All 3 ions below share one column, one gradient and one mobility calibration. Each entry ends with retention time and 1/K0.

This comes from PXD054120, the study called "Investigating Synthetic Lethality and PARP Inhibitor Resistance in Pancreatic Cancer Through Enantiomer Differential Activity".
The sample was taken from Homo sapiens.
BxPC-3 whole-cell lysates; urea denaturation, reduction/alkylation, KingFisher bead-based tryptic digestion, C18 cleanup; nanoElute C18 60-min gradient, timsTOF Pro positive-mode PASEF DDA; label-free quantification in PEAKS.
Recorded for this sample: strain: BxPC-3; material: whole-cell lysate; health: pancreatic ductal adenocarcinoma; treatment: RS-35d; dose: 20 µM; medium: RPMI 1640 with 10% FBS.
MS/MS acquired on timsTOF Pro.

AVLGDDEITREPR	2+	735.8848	23.9	1.033
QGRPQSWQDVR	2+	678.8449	17.2	0.945
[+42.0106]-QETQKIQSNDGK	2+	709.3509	14.9	0.974